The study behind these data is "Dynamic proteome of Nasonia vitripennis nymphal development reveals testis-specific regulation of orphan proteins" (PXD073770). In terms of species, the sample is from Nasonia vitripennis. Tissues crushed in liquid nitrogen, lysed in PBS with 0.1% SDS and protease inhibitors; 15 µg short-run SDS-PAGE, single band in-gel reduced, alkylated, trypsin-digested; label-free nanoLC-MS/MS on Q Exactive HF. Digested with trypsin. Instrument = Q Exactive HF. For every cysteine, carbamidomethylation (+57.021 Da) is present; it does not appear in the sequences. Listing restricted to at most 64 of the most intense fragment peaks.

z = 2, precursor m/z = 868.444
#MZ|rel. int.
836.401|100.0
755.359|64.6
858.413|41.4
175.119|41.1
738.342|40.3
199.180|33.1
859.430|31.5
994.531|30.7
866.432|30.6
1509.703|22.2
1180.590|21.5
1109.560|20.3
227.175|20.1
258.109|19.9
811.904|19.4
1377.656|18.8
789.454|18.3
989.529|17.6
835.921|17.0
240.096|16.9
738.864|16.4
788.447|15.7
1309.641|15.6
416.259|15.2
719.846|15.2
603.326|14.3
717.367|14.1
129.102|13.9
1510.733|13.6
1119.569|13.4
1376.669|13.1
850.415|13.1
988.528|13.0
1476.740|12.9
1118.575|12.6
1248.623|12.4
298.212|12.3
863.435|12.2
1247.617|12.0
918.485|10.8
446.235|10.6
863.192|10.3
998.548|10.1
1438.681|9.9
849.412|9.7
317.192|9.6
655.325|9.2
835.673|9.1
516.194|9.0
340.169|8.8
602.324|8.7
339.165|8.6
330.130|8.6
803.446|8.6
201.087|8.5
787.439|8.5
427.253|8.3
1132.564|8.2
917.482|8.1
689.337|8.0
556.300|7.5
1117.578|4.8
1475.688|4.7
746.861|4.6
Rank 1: LIAEEADKKYEEAAR
Estimated confidence: secure
Formula: C75H122N20O27
Monoisotopic mass: 1734.8788 Da
Matched intensity: 47%
Observed mass: 1734.873 Da
Order taken from the database: Y10-E11
Matched peaks:
175.119  y1
317.192  y3
446.235  y4
738.342  y6
866.432  y7
994.531  y8
1109.560  y9
1180.590  y10
1309.641  y11
655.325  y11++
1438.681  y12
719.846  y12++
1509.703  y13
755.359  y13++
811.904  y14++
227.175  b2
298.212  b3
427.253  b4
556.300  b5
998.548  b9
849.412  y7-NH3
746.861  y13-NH3++
199.180  a2
859.430  parent-H2O++
201.087  int(AE)
330.130  int(AEE)